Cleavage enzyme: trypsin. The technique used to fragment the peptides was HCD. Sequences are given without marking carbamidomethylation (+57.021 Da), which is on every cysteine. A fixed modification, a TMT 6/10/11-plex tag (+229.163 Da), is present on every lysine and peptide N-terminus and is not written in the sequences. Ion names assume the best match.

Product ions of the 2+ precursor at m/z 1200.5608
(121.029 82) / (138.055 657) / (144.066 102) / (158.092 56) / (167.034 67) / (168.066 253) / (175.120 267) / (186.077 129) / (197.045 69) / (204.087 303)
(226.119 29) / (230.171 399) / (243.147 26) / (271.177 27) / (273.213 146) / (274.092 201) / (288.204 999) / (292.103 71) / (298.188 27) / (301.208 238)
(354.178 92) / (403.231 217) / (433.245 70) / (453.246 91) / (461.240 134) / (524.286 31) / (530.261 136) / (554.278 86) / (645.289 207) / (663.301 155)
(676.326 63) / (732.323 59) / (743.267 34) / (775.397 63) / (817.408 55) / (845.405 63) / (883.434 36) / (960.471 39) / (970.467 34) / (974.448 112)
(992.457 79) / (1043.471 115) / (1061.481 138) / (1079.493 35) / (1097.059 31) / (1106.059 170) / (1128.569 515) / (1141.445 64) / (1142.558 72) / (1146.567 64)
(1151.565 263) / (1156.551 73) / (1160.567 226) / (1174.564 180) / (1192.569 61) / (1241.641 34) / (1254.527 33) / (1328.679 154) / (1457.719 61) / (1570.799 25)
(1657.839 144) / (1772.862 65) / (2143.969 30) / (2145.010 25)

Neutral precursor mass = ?
The m/z less the proton mass (1.00728), all multiplied by 2, is 2399.107 Da.

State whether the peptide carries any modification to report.
Yes, it is modified: phosphorylation on S3.

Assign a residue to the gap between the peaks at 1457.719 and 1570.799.
Peak-to-peak difference 113.080; matches leucine or isoleucine (L/I), residue mass 113.084.

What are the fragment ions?
158.092 → y1-NH3
175.120 → y1
226.119 → internal-PAG
230.171 → intact tag
271.177 → y2-NH3
273.213 → a1
288.204 → y2
301.208 → b1
354.178 → internal-PAGQ
403.231 → y3
433.245 → a2
453.246 → internal-PAGQV
461.240 → b2
524.286 → internal-PAGQVA
530.261 → b3-H3PO4
645.289 → b4-H3PO4
676.326 → y6
732.323 → b5-H3PO4
743.267 → b4
775.397 → y7
845.405 → b6-H3PO4
960.471 → y9
974.448 → b7-H3PO4
1061.481 → b8-H3PO4
1128.569 → y11
1141.445 → b8-H2O
1151.565 → precursor-H3PO4 2+
1174.564 → b9-H3PO4
1241.641 → y12
1254.527 → b9-H2O
1328.679 → y13
1457.719 → y14
1570.799 → y15
1657.839 → y16
1772.862 → y17

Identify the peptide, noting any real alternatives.
ACS[+79.9663]DSLESIPAGQVASDDLR
Confidence: 0.99

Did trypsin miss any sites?
No site was missed.

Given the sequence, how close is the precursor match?
Expected m/z 1200.5512; deviation +8.0 ppm.

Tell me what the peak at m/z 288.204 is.
m/z 288.204 is labelled y2, which refers to the last 2 residues (LR), charge 1+.

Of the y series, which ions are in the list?
y1, y2, y3, y6, y7, y9, y11, y12, y13, y14, y15, y16 and y17.